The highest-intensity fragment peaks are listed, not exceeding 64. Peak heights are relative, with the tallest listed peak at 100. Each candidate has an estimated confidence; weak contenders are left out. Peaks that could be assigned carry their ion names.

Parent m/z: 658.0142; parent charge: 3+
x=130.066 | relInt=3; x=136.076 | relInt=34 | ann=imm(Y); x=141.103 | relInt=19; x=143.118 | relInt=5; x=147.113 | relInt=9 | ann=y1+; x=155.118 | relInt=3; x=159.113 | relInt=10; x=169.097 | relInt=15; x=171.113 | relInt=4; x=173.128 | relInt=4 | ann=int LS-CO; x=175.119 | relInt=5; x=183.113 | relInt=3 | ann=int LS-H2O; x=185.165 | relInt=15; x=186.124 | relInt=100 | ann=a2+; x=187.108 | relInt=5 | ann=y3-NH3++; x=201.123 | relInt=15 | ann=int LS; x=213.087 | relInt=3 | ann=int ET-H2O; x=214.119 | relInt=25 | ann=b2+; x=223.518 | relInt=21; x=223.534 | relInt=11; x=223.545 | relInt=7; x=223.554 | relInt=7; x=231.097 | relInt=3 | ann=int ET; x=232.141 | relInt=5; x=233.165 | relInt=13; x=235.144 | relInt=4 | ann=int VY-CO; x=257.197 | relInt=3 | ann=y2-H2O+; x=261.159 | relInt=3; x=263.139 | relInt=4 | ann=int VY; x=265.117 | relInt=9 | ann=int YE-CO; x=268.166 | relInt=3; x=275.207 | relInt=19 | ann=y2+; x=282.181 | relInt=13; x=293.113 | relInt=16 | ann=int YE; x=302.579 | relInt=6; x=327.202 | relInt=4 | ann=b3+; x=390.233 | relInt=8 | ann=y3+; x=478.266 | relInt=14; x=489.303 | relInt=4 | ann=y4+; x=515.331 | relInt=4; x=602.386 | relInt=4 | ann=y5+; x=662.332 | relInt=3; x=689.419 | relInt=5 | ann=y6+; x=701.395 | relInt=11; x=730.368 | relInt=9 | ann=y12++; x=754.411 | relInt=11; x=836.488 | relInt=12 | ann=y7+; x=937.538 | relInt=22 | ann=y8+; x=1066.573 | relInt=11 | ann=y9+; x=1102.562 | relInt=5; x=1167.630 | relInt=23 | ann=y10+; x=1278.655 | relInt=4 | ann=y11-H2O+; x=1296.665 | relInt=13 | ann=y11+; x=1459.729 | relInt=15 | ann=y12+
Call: NVLSVYETETFSLVDKK
Certainty: very high
Mods: none; Theoretical neutral mass: 1971.0201 Da; Explained intensity: 65%; Bonds covered: 14 of 16; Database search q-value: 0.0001; Organism: Cajanus cajan; Measured neutral mass: 1971.021 Da; Order not shown by the fragments: N1-V2, S4-V5

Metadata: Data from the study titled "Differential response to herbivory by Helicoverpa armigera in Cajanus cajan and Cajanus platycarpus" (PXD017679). Source species: Cajanus cajan. Digestion was done with trypsin. Instrument | Q Exactive HF.